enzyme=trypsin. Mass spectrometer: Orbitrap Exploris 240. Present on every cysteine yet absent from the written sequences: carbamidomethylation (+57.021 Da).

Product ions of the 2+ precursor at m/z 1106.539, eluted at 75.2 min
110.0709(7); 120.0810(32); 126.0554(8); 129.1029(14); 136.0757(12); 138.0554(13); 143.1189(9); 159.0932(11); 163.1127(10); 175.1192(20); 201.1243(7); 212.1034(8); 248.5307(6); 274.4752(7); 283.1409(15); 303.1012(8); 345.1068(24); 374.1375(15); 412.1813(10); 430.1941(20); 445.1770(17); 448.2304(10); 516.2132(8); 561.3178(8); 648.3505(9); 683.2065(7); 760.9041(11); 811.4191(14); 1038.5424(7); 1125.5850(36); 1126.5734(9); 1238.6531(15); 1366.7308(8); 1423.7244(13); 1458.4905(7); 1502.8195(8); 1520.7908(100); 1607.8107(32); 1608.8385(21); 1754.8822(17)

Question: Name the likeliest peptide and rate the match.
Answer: DGDGIFSPGGAISNLYSIMAAR (confidence 99%)

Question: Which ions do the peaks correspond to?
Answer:
  120.0810 immonium F
  136.0757 immonium Y
  175.1192 y1+
  201.1243 int. IS
  212.1034 int. PGG
  283.1409 int. PGGA
  345.1068 b4+
  448.2304 y4+
  561.3178 y5+
  648.3505 y6+
  760.9041 y15++
  811.4191 y7+
  1038.5424 y9+
  1125.5850 y10+
  1238.6531 y11+
  1366.7308 y13+
  1423.7244 y14+
  1520.7908 y15+
  1607.8107 y16+
  1754.8822 y17+

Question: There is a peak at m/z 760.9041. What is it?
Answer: You are looking at y15++ at m/z 760.9041, which corresponds to the last 15 residues (PGGAISNLYSIMAAR), charge 2+.